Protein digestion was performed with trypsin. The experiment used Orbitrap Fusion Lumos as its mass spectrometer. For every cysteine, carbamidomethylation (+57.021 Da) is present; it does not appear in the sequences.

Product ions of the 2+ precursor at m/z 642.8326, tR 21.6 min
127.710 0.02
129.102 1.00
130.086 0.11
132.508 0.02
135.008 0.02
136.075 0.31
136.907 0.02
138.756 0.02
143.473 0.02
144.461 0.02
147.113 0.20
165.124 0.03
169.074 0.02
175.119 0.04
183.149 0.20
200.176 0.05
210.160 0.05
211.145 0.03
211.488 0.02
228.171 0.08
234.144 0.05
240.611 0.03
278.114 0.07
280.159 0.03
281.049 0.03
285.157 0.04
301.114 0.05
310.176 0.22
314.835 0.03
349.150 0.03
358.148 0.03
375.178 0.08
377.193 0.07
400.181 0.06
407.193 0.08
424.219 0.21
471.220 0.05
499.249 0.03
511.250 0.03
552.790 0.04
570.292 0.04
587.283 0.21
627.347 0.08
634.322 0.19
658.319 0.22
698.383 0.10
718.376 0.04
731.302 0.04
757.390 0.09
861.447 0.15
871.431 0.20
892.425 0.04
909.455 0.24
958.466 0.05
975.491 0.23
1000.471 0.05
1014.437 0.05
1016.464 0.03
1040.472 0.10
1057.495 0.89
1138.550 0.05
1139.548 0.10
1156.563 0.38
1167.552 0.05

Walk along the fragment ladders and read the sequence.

The neutral mass of the precursor (m/z 642.8326, 2+) is 1283.651 Da.

y fragments, read from the C-terminus, starting with one water and one proton (19.018):
y1 147.113: +128.095 = K
y2 310.176: +163.063 = Y
y3 424.219: +114.043 = N
y4 587.283: +163.064 = Y
y5 658.319: +71.036 = A
y6 757.390: +99.071 = V
y7 871.431: +114.041 = N
y8 1000.471: +129.040 = E
y9 1057.495: +57.024 = G
y10 1156.563: +99.068 = V
Last y -> MH+ (whole peptide): 128.09 = K

b series | from N-terminus | start H+ (1.007):
b2 228.171: +227.164 = a gap, perhaps K + V
b? 627.347: +399.176 = residues left unassigned
b? 698.383: +71.036 = A
b? 861.447: +163.064 = Y
b? 975.491: +114.044 = N
b? 1138.550: +163.059 = Y
Mass difference, last b ion to MH+ minus H2O: 128.10 = K

Match = KVGENVAYNYK, mass (calc.) = 1283.651 Da.

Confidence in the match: secure
Peak labels: {"129.102": "y1-H2O", "1057.495": "y9", "1156.563": "y10", "136.075": "immonium Y", "975.491": "b9", "310.176": "y2", "658.319": "y5", "424.219": "y3", "587.283": "y4", "871.431": "y7", "147.113": "y1", "634.322": "precursor-NH3²⁺", "861.447": "b8", "130.086": "y1-NH3", "1139.548": "y10-NH3", "1040.472": "y9-NH3", "698.383": "b7", "757.390": "y6", "627.347": "b6", "228.171": "b2", "407.193": "y3-NH3", "278.114": "int(YN)", "400.181": "int(VGEN)", "958.466": "b9-NH3", "1000.471": "y8", "301.114": "int(GEN)", "1138.550": "b10", "210.160": "b2-H2O", "200.176": "a2", "285.157": "int(NVA)", "349.150": "int(AYN)", "511.250": "b5-NH3", "211.145": "b2-NH3"}